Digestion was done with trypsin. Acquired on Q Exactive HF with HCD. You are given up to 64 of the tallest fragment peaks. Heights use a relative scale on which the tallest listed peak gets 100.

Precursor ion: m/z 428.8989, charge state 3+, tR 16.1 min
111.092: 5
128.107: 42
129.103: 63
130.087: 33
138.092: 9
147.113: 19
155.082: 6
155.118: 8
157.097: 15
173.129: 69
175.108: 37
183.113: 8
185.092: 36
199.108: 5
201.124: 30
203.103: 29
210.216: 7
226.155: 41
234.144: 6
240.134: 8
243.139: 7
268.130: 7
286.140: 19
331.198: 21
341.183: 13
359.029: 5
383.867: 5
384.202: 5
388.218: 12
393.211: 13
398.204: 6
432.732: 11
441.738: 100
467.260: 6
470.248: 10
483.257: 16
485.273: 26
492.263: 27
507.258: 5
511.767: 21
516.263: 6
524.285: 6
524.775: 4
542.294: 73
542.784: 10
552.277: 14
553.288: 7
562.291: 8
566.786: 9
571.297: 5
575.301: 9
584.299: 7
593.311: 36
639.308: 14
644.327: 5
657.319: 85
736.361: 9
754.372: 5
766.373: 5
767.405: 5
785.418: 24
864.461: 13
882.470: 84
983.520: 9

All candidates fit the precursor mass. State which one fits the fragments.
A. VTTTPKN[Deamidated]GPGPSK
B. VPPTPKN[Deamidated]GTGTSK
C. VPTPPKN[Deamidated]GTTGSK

A = VTTTPKN[Deamidated]GPGPSK. Matches (b and y ions) = 17 for A, 3 for B and 3 for C.

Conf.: secure
Ion assignments:
y(1)-H2O	129.103
y(1)-NH3	130.087
y(1)	147.113
int. GP	155.082
y(3)-H2O++	157.097
a(2)	173.129
int. TT-CO	175.108
b(2)-H2O	183.113
int. PS	185.092
int. TP	199.108
b(2)	201.124
int. TT	203.103
int. PK	226.155
y(2)	234.144
y(5)++	243.139
y(3)	331.198
int. PKN[Deamidated]	341.183
y(8)-H2O++	384.202
y(4)	388.218
y(8)++	393.211
int. PKN[Deamidated]G	398.204
y(9)-H2O++	432.732
y(9)++	441.738
y(5)-H2O	467.260
y(10)-H2O++	483.257
y(5)	485.273
y(10)++	492.263
y(6)-H2O	524.285
y(6)	542.294
y(11)++	542.784
int. PKN[Deamidated]GPG	552.277
y(12)-H2O++	584.299
y(12)++	593.311
y(7)-H2O	639.308
y(7)	657.319
y(8)-H2O	767.405
y(8)	785.418
y(9)-H2O	864.461
y(9)	882.470
y(10)	983.520